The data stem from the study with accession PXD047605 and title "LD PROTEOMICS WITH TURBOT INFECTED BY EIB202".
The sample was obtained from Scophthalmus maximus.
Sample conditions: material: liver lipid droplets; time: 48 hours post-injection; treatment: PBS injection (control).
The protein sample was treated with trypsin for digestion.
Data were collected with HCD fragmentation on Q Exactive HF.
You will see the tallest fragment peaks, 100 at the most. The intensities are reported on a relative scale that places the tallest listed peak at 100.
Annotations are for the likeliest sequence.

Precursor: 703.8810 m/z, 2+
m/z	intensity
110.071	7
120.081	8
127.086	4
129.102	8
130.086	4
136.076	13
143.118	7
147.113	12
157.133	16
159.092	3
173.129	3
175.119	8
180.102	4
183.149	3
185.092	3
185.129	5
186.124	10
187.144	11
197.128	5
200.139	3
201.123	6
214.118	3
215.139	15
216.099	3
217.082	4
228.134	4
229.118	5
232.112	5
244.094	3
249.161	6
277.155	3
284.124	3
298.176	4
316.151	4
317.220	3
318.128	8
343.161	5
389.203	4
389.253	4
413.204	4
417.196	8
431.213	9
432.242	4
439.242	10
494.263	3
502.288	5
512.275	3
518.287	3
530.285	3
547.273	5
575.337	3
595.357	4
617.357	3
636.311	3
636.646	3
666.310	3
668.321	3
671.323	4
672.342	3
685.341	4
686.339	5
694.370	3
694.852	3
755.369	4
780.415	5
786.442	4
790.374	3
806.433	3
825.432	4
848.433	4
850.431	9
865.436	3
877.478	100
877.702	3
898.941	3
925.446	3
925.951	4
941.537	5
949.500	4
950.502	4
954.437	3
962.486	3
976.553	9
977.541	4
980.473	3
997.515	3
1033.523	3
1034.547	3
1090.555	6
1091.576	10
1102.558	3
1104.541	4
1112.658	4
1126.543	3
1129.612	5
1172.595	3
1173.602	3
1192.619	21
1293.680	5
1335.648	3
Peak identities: 175.119 [y1], 389.253 [y3], 518.287 [y4], 617.357 [y5], 780.415 [y6], 877.478 [y7], 439.242 [y7^2], 976.553 [y8], 1091.576 [y9], 1192.619 [y10], 1293.680 [y11], 215.139 [b2], 431.213 [b4], 530.285 [b5], 197.128 [b2-18], 298.176 [b3-18], 413.204 [b4-18], 512.275 [b5-18], 187.144 [a2], 502.288 [a5], 201.123 [internal VE-28], 217.082 [internal TD], 229.118 [internal VE], 316.151 [internal TDV], 318.128 [internal TTD], 417.196 [internal TTDV], 136.076 [imm(Y)]
Proposed peptide: ITTDVPYVETLR, probability 99%
Modifications: none | Chemical formula: C63H103N15O21 | Precursor mass error: +1.5 ppm | Explained intensity: 48% | Cleavages seen: 10 of 11 | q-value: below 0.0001 | Measured neutral mass: 1405.747 Da